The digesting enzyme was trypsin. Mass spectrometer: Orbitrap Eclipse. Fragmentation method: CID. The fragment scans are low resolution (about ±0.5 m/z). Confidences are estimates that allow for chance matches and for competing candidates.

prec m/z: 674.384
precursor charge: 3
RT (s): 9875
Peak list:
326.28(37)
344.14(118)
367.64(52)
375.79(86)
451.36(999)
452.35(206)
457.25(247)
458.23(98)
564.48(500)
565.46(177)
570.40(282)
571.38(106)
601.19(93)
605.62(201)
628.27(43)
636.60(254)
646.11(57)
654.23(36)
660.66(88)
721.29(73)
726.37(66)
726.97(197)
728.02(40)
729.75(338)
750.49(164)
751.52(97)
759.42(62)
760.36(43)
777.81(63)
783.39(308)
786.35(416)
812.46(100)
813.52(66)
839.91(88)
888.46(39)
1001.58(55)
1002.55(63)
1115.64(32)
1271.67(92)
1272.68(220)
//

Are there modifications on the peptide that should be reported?
Yes (acetylation on the N-terminus and a TMTpro tag on K14).

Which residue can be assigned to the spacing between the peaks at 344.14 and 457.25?
A gap of 113.11 fits leucine or isoleucine (L/I), residue mass 113.08.

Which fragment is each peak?
y1+ 451.36, y2+ 564.48, b13++ 786.35, b12++ 729.75, y10++ 783.39, b5+ 570.40, b11++ 636.60, b4+ 457.25, y1+ M+1 452.35, y7++ 605.62, y2+ M+1 565.46, y3+ 750.49, b3+ 344.14, b5+ M+1 571.38, b7+ 812.46, b4+ M+1 458.23, y3+ M+1 751.52, b10++ 601.19, b11+ 1271.67, y11++ 839.91, y3++ 375.79, b7+ M+1 813.52, y9++ 726.37, b3-H2O+ 326.28

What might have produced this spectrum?
[+42.0106]-STLLINQPQYAWLK[+304.2071]
Estimated confidence: 0.99

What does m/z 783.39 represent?
m/z 783.39 is y10++: the last 10 residues (INQPQYAWLK), charge 2+.

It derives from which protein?
Alpha-aminoadipic semialdehyde dehydrogenase (ALDH7A1, P49419), residues 30 to 43.

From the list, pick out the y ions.
y1, y2, y3, y7, y9, y10 and y11.

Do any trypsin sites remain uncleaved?
No missed sites.